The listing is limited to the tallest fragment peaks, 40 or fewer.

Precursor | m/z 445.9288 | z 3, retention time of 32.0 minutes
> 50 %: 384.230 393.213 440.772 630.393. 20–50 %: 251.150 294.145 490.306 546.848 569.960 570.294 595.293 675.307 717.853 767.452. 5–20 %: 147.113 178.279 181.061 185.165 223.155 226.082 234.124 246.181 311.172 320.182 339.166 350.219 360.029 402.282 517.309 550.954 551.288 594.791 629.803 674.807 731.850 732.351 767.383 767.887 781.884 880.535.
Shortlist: {"ENLVLHLDRVK": 0.99}
Modifications: none; Backbone bonds with an ion: 9 of 10; Organism: Homo sapiens; Order not fixed by the main ion series: E1-N2
Fragment matches: 147.113 -> y(1), 246.181 -> y(2), 402.282 -> y(3), 517.309 -> y(4), 630.393 -> y(5), 767.452 -> y(6), 384.230 -> y(6)++, 880.535 -> y(7), 440.772 -> y(7)++, 490.306 -> y(8)++, 546.848 -> y(9)++, 226.082 -> b(2)-H2O, 339.166 -> b(3)-H2O, 223.155 -> LH-CO internal, 251.150 -> LH internal, 350.219 -> VLH internal

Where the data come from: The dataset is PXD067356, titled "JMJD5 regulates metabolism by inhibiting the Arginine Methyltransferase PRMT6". Organisms in this study: Homo sapiens and Mus musculus. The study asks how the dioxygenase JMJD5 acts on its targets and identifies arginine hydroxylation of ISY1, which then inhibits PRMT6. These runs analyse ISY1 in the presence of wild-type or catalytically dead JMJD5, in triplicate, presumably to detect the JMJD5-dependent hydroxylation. enzyme=trypsin. How were the spectra acquired? On Orbitrap Fusion Lumos, using HCD.